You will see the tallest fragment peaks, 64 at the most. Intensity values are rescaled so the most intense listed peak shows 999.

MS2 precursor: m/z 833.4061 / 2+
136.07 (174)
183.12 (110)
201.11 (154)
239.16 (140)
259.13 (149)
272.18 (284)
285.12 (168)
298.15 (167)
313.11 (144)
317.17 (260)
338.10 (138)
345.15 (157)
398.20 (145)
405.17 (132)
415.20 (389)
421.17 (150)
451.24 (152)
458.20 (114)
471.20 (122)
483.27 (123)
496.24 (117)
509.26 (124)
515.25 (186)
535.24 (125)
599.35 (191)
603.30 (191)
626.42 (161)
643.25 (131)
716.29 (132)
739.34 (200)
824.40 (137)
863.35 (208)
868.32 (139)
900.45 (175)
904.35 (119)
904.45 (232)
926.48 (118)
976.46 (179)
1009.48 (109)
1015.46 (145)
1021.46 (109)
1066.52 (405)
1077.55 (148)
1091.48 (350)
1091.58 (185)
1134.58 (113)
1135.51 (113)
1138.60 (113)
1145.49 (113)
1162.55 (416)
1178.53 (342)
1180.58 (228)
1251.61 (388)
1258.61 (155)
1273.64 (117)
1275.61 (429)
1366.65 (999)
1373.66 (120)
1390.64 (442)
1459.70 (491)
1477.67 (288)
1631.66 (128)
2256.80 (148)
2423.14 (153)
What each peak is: y9 (1009.48), y10 +G (1066.52), y11 +N (1180.58), y12 +A (1251.61), y13 +D (1366.65), b3 +IWD (415.20), b8 (900.45), b9 +D (1015.46), b10 +F (1162.55), b11 +L (1275.61), b12 +D (1390.64), b13 +S (1477.67), b13^2 (739.34), y8-H2O (904.45), y9-H2O^2 (496.24), b10-NH3 (1145.49), b11-NH3 (1258.61), b12-NH3 (1373.66), b13-H2O (1459.70), a2 (272.18), prec-H2O^2 (824.40)
Peptide matches: {"IWDANGSRDFLDSLG": "99%"}
Modified residues: none | Molecular formula: C73H108N20O25 | Theoretical neutral mass: 1664.7794 Da | Bonds covered: 11 of 14 | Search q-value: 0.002 | Protein's organism: Homo sapiens | Measured neutral mass: 1664.798 Da | Order not shown by the fragments: I1-W2, S7-R8, L14-G15

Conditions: Sample from Homo sapiens. Conditions of this sample: run type: fraction series; strain: IHW09063; material: HLA-homozygous B lymphoblastoid cells; medium: RPMI with 15% fetal bovine serum and sodium pyruvate; extract: HLA-DQ-bound peptides (SPVL3 antibody affinity eluate); fraction: RP-HPLC fraction 24. Data were acquired on peptides that had not been treated with a protease. Which instrument? TripleTOF 5600.